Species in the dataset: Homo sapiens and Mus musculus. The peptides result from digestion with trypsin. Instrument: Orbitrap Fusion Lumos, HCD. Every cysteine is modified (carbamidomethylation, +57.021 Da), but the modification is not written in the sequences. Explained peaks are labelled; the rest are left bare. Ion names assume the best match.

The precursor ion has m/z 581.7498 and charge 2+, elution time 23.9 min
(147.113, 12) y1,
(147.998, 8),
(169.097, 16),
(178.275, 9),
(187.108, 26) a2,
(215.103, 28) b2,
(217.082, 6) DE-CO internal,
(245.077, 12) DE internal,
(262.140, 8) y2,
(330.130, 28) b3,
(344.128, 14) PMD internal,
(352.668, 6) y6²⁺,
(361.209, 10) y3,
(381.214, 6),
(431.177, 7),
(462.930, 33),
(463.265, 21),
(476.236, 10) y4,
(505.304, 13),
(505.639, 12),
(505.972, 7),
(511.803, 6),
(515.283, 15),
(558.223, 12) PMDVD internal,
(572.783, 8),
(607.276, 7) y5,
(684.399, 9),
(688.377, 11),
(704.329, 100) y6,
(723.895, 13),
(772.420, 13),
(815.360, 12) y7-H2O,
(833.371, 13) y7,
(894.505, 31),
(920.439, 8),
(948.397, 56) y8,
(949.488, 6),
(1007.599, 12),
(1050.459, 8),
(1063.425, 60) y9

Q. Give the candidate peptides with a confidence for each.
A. {"VDDEPMDVDK": "99%"}

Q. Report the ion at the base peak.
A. Peak at m/z 704.329, assigned y6: the last 6 residues (PMDVDK), charge 1+.

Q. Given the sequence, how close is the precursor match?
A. Compared with the calculated m/z (581.7503), the error amounts to -0.8 ppm.